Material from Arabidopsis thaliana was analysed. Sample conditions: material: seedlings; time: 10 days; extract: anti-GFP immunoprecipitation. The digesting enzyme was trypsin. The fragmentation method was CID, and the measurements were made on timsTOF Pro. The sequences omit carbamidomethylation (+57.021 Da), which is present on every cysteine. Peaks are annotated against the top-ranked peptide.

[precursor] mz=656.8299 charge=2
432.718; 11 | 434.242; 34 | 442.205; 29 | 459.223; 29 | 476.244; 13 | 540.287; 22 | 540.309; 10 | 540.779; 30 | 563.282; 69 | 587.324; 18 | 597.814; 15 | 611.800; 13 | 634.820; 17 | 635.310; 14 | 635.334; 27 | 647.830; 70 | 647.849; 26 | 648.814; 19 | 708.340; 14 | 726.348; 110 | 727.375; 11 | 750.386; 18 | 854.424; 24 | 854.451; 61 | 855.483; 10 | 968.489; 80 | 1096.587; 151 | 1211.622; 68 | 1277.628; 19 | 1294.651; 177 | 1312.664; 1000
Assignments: 434.242 [y4] | 442.205 [b4-NH3] | 459.223 [b4] | 476.244 [y8-NH3 2+] | 540.287 [y9-NH3 2+] | 563.282 [y5] | 587.324 [b5] | 647.830 [prec-H2O 2+] | 708.340 [y6-H2O] | 726.348 [y6] | 750.386 [b6] | 854.424 [y7] | 968.489 [y8] | 1096.587 [y9] | 1211.622 [y10] | 1312.664 [prec]
First choice: TDKNKYESTAR
How sure: 99%
Mods: none; Calculated mass: 1311.6419 Da; Explained intensity: 79%; Neutral mass: 1311.645 Da